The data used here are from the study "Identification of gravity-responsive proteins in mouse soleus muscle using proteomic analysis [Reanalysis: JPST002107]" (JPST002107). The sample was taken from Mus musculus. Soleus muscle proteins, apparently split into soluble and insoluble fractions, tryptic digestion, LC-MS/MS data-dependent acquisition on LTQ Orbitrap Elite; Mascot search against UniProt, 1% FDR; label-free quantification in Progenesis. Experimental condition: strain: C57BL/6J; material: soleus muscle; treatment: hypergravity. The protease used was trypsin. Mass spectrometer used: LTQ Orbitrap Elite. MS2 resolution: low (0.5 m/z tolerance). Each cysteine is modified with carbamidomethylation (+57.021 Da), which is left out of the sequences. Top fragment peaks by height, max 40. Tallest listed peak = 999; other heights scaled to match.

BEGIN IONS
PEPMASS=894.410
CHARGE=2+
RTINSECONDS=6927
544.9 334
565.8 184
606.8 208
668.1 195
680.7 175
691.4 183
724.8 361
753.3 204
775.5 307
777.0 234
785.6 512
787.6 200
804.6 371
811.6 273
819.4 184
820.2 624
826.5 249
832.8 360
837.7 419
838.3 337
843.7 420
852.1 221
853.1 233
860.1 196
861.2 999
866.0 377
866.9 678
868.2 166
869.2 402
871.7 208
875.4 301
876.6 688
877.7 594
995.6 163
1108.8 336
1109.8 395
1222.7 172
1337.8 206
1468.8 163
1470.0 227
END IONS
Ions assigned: 837.7 y15++ | 787.6 b7+ | 995.6 b9+ | 1222.7 b11+ | 1337.8 b12+ | 1468.8 b13+ | 785.6 b14++
Best match: (+43.01)-AISDELDHALNDMTSI [0.80]
Observed mass: 1786.805 Da